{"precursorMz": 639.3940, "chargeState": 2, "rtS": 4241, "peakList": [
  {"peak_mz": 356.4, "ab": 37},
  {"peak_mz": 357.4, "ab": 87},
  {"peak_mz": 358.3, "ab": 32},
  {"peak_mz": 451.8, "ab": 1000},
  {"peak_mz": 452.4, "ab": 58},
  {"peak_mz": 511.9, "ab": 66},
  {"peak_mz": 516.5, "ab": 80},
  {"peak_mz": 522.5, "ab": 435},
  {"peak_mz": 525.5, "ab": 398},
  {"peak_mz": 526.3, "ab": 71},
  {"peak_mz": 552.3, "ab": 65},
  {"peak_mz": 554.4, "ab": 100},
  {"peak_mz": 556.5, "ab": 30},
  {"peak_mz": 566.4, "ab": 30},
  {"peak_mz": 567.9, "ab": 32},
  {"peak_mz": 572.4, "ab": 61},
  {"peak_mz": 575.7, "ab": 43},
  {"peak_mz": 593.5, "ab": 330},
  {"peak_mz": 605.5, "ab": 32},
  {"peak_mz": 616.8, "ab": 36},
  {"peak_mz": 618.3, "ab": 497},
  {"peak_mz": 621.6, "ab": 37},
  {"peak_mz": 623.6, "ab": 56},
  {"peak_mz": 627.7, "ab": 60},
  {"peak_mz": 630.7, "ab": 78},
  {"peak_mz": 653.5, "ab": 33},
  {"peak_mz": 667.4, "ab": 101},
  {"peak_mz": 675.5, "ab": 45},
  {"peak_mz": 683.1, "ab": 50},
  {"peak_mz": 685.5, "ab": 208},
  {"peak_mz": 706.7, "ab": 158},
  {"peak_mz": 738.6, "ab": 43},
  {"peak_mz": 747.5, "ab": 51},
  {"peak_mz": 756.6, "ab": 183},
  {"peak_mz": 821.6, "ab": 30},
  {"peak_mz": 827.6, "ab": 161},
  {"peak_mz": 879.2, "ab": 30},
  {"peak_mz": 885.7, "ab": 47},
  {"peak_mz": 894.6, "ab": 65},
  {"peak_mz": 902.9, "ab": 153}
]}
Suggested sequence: EVFPVLAAK[TMTpro] 0.99
Modifications: a TMTpro tag on K9 | Calculated monoisotopic mass: 1276.7716 Da | Precursor mass error: +1.5 ppm | Intensity explained: 68% | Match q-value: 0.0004 | Source protein: Programmed cell death 6-interacting protein (PDCD6IP, Q8WUM4) | Precursor neutral mass: 1276.773 Da
Fragment annotation: {"y2": 522.5, "y3": 593.5, "y4": 706.7, "y6": 902.9, "y6 2+": 451.8, "y7 2+": 525.5, "b5": 572.4, "b6": 685.5, "b7": 756.6, "b8": 827.6, "y6-NH3": 885.7, "b5-H2O": 554.4, "b6-H2O": 667.4, "b7-H2O": 738.6, "precursor-H2O 2+": 630.7}

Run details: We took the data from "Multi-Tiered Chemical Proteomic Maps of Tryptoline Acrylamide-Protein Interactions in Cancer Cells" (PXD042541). The sample derives from Homo sapiens. Sample details: strain: Ramos; material: cells. Protein cleavage by trypsin. Dissociation method: CID. Low-resolution MS/MS; allow 0.5 m/z on fragment masses.